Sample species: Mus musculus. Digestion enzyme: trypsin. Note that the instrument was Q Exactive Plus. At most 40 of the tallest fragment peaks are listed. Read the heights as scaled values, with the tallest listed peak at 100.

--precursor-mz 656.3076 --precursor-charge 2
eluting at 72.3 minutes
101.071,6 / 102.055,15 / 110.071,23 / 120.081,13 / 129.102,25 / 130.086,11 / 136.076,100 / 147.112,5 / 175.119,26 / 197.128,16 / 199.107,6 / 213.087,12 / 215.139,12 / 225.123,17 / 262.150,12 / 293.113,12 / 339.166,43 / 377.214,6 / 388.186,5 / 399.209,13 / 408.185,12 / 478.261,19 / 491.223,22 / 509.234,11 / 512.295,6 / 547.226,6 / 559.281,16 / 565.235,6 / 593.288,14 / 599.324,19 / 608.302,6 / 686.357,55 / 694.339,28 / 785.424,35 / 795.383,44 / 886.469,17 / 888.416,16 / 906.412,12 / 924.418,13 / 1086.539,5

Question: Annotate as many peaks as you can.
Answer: {"175.119": "y1", "377.214": "y3", "478.261": "y4", "593.288": "y5", "694.339": "y6", "795.383": "y7", "924.418": "y8", "225.123": "b2", "388.186": "b3", "906.412": "y8-H2O", "197.128": "a2", "293.113": "int(YE)", "101.071": "Imm-Q", "102.055": "Imm-E", "136.076": "Imm-Y"}

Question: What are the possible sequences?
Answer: [Gln->pyro-Glu]-QLYETTDTTTR - confident, 99%

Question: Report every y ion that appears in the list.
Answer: y1, y3, y4, y5, y6, y7 and y8.

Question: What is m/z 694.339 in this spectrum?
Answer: The ion y6 accounts for m/z 694.339: the last 6 residues (TDTTTR), charge 1+.

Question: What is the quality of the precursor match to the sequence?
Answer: Calc. m/z 656.3068, error +1.2 ppm.

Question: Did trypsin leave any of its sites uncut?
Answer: There are none.